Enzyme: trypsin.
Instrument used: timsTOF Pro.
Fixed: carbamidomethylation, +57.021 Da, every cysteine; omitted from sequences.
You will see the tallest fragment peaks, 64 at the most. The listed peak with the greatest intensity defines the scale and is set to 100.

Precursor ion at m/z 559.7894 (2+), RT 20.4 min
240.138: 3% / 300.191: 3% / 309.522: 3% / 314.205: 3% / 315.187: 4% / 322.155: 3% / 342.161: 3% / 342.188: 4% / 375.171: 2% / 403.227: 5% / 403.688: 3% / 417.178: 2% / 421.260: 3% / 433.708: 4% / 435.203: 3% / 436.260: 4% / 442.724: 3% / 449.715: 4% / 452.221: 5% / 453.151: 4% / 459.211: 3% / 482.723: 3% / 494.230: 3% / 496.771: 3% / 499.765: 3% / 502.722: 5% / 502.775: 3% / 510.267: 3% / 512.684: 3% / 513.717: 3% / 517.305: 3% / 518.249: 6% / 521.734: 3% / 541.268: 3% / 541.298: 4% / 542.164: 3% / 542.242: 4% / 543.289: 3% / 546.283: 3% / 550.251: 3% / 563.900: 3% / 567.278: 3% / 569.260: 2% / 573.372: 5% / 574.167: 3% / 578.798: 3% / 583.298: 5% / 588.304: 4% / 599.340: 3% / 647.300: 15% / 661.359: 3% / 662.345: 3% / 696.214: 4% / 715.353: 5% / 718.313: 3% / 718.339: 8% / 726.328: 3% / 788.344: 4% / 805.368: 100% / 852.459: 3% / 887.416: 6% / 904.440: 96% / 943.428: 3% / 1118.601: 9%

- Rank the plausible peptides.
  TIVSAEDVER (near certain)

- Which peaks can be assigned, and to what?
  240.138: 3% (none) / 300.191: 3% (internal IVS) / 309.522: 3% (none) / 314.205: 3% (b3) / 315.187: 4% (none) / 322.155: 3% (none) / 342.161: 3% (none) / 342.188: 4% (none) / 375.171: 2% (none) / 403.227: 5% (y3) / 403.688: 3% (none) / 417.178: 2% (none) / 421.260: 3% (none) / 433.708: 4% (none) / 435.203: 3% (none) / 436.260: 4% (none) / 442.724: 3% (none) / 449.715: 4% (none) / 452.221: 5% (none) / 453.151: 4% (none) / 459.211: 3% (none) / 482.723: 3% (none) / 494.230: 3% (none) / 496.771: 3% (none) / 499.765: 3% (none) / 502.722: 5% (none) / 502.775: 3% (none) / 510.267: 3% (none) / 512.684: 3% (none) / 513.717: 3% (none) / 517.305: 3% (none) / 518.249: 6% (y4) / 521.734: 3% (none) / 541.268: 3% (none) / 541.298: 4% (none) / 542.164: 3% (none) / 542.242: 4% (none) / 543.289: 3% (none) / 546.283: 3% (none) / 550.251: 3% (none) / 563.900: 3% (none) / 567.278: 3% (none) / 569.260: 2% (none) / 573.372: 5% (none) / 574.167: 3% (none) / 578.798: 3% (none) / 583.298: 5% (b6-18) / 588.304: 4% (none) / 599.340: 3% (none) / 647.300: 15% (y5) / 661.359: 3% (none) / 662.345: 3% (none) / 696.214: 4% (none) / 715.353: 5% (none) / 718.313: 3% (none) / 718.339: 8% (y6) / 726.328: 3% (none) / 788.344: 4% (y7-17) / 805.368: 100% (y7) / 852.459: 3% (none) / 887.416: 6% (y8-17) / 904.440: 96% (y8) / 943.428: 3% (none) / 1118.601: 9% (none)

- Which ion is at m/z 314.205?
  m/z 314.205 is labelled b3, which refers to the first 3 residues (TIV), charge 1+.